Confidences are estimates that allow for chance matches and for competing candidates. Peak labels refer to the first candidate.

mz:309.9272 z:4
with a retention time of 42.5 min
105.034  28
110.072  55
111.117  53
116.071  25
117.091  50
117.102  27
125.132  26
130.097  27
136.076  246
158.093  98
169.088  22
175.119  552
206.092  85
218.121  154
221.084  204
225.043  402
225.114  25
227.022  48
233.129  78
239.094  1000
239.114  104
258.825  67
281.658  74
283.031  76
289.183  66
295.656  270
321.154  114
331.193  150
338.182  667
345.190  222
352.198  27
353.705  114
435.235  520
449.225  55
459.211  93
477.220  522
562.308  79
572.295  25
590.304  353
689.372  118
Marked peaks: y2 at 338.182 | y1 at 175.119 | b4 at 477.220 | y3 at 435.235 | b5 at 590.304 | b5(2+) at 295.656 | Imm-Y at 136.076 | b6(2+) at 345.190 | y3(2+) at 218.121 | b6 at 689.372 | y2-NH3 at 321.154 | b2 at 239.114 | y1-NH3 at 158.093 | b4-H2O at 459.211 | a5 at 562.308 | a4 at 449.225 | Imm-H at 110.072 | int THI at 352.198 | b5-H2O at 572.295
ID: THTHIVIPYR (firm, 99%)
Modified residues: none | Formula: C57H89N17O14 | Precursor mass error: +1.8 ppm | Explained intensity: 62% | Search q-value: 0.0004 | Protein: Amyloid-beta precursor protein (App, P12023) | Species: Mus musculus | Precursor neutral mass: 1235.680 Da | Stretches of unproven order: T1-H2, T3-H4

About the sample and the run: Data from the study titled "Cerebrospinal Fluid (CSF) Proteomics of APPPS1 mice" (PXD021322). Species: Mus musculus. Experimental condition: material: cerebrospinal fluid; time: adult. The peptides come from proteins digested with trypsin. The mass spectrometer used was Q Exactive, with HCD as the fragmentation method.